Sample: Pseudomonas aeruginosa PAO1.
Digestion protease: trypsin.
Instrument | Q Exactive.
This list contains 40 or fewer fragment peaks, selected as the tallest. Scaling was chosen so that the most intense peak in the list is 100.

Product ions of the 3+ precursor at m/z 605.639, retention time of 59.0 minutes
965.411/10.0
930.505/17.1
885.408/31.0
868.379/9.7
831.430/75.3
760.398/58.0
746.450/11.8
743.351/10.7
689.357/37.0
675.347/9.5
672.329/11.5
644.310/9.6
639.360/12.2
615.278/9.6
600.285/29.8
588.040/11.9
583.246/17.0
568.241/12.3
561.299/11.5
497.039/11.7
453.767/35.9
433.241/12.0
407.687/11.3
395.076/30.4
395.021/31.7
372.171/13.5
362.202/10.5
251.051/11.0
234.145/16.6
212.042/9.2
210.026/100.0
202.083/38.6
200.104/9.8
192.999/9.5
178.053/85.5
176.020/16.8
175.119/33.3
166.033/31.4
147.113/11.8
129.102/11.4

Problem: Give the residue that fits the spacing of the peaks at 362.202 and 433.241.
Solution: That is a gap of 71.039, so it matches alanine (A) (residue mass 71.037).

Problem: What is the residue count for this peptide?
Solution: It has 18 residues.

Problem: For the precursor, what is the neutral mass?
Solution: The value is 1813.895 Da, the product of (m/z − 1.00728) and 3.

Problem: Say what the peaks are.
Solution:
y1-H2O	129.10
y1	147.11
b2	202.08
y2	234.15
y3	362.20
y4	433.24
y5	561.30
b6	615.28
y6-NH3	672.33
y6	689.36
y7	760.40
y8	831.43
b9-NH3	868.38
b9	885.41
y9	930.51

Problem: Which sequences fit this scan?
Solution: SNVENAQAAVAAQQAQSK, high, 99%

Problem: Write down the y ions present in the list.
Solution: y1, y2, y3, y4, y5, y6, y7, y8 and y9.

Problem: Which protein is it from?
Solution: Probable Resistance-Nodulation-Cell Division (RND) efflux membrane fusion protein (PA0156, Q9I6X6), residues 106 to 123.